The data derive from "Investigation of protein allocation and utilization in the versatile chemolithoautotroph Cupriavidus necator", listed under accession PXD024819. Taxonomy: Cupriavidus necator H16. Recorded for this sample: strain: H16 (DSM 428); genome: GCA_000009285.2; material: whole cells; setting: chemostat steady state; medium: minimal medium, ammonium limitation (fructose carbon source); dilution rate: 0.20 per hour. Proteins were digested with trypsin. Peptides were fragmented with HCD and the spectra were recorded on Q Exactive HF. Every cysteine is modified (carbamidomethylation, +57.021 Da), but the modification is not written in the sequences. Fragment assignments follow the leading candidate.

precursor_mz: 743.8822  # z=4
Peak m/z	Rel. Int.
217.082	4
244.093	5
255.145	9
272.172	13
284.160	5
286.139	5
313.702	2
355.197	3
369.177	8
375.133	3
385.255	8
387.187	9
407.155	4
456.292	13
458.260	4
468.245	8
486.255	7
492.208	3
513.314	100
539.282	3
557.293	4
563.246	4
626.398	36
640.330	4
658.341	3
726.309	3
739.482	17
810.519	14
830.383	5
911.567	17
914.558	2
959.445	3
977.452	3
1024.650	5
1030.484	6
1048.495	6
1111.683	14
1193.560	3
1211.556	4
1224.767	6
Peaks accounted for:
272.172	y2 +PR
385.255	y3 +L
456.292	y4 +A
513.314	y5 +G
626.398	y6 +L
313.702	y6++
739.482	y7 +L
810.519	y8 +A
911.567	y9 +T
1024.650	y10 +L
1111.683	y11 +S
1224.767	y12 +L
286.139	b3 +GLD
387.187	b4 +T
486.255	b5 +V
557.293	b6 +A
658.341	b7 +T
830.383	b9 +GD
977.452	b10 +F
1048.495	b11 +A
1211.556	b12 +Y
255.145	y2-NH3
369.177	b4-H2O
468.245	b5-H2O
539.282	b6-H2O
640.330	b7-H2O
959.445	b10-H2O
1030.484	b11-H2O
458.260	a5
217.082	internal DT
244.093	internal DQ
375.133	internal DQM
407.155	internal YDQ
Possible peptides: {"GLDTVATGDFAYYDQMLSLTALLGALPR": 0.99}
Modifications: none | Molecular formula: C134H210N32O42S | Calculated monoisotopic mass: 2971.5001 Da | Error: -0.1 ppm | Intensity explained: 94% | Cleavages seen: 20 of 27 | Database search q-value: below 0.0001 | Protein: 5-methyltetrahydropteroyltriglutamate--homocysteine methyltransferase (metE, Q0K0V6) | Residues: 54-81 | Taxon: Cupriavidus necator | Observed mass: 2971.500 Da | Order not shown by the fragments: G1-D3, G8-D9, Y13-M16, P27-R28